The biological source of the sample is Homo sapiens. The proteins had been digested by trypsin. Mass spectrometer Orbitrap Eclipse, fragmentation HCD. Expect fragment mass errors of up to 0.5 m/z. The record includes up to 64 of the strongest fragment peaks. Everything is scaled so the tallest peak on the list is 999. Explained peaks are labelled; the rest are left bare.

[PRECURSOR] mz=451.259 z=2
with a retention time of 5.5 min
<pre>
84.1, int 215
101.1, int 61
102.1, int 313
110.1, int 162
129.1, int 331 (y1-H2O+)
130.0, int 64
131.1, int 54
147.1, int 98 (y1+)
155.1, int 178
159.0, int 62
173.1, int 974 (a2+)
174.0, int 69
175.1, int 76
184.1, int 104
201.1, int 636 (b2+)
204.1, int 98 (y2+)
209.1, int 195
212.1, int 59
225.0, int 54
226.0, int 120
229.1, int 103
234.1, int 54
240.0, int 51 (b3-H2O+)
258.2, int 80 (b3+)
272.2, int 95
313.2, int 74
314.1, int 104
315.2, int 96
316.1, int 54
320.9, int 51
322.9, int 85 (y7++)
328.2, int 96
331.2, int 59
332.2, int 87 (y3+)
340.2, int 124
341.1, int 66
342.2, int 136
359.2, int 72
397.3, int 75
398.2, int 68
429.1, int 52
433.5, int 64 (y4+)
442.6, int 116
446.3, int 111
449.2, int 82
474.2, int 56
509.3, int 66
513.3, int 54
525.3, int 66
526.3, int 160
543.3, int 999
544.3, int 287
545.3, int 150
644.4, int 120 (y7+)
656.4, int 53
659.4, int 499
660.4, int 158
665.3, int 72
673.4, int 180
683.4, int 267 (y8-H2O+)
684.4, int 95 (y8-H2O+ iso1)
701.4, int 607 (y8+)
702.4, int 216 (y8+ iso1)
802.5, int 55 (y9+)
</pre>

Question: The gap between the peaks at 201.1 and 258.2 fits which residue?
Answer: The separation is 57.1, consistent with glycine (G) at residue mass 57.0.

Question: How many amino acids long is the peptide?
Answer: 10 residues long.

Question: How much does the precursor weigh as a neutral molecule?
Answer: 900.503 Da, from (m/z − 1.00728) × 2.

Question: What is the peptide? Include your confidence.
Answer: VTGGPGTKGK (secure)

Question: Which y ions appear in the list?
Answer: y1, y2, y3, y4, y7, y8 and y9.

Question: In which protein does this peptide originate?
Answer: Olfactomedin-like protein 3 (OLFML3, Q9NRN5), residues 113 to 122.